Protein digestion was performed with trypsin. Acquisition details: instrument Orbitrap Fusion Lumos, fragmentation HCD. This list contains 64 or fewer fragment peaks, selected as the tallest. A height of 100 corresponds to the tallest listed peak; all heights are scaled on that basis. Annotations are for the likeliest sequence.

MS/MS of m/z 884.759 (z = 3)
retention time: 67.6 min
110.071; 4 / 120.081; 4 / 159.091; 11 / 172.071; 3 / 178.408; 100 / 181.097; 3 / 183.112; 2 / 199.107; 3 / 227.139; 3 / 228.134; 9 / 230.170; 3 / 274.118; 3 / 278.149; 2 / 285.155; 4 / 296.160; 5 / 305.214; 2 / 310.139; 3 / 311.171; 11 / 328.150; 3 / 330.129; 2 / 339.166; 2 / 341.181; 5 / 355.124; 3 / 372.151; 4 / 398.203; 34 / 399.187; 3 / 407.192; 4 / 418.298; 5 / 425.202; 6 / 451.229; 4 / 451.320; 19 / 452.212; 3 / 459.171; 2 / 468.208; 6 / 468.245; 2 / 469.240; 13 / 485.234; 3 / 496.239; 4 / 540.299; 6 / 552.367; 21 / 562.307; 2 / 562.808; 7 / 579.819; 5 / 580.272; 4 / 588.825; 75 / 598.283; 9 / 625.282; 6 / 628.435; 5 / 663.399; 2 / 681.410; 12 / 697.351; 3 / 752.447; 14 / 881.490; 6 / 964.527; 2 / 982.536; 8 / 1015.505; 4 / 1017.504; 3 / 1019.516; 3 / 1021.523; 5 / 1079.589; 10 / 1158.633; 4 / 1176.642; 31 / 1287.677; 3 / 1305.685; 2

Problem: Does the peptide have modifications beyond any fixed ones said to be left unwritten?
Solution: Yes, record acetylation on the N-terminus and a TMTpro tag on K21.

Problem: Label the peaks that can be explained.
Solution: 451.32 -> y1 +K(+304.21), 552.37 -> y2 +T, 681.41 -> y3 +E, 752.45 -> y4 +A, 881.49 -> y5 +E, 982.54 -> y6 +T, 1079.59 -> y7 +P, 540.30 -> y7^2+, 1176.64 -> y8 +P, 588.83 -> y8^2+, 1305.69 -> y9 +E, 227.14 -> b2 +(+42.01)-AL, 341.18 -> b3 +N, 398.20 -> b4 +G, 469.24 -> b5 +A, 598.28 -> b6 +E, 697.35 -> b7 +V, 663.40 -> y3-18, 964.53 -> y6-18, 1158.63 -> y8-18, 579.82 -> y8-18^2+, 1287.68 -> y9-18, 451.23 -> b5-18, 452.21 -> b5-17, 580.27 -> b6-18, 172.07 -> int NG, 181.10 -> int PT-18, 199.11 -> int PT, 228.13 -> int LN, 274.12 -> int SW, 278.15 -> int PPT-18, 285.16 -> int LNG, 296.16 -> int PPT, 310.14 -> int PTE-18, 328.15 -> int PTE, 330.13 -> int VDD, 372.15 -> int NGAE, 399.19 -> int PTEA, 425.20 -> int EPPT, 459.17 -> int EVDD, 496.24 -> int PPTEA, 625.28 -> int PPTEAE, 120.08 -> F immonium, 159.09 -> W immonium, 305.21 -> cleaved tag

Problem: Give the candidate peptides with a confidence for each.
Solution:
- (+42.01)-ALNGAEVDDFSWEPPTEAETK(+304.21) (confidence 0.99)

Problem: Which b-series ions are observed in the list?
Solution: b2, b3, b4, b5, b6 and b7.

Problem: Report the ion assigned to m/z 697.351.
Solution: The peak at m/z 697.351 is the ion b7, which here means the first 7 residues (ALNGAEV), charge 1+.

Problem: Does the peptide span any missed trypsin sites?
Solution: No, none.

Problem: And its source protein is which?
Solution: Protein ZNRD2 (ZNRD2, O60232), residues 2 to 22.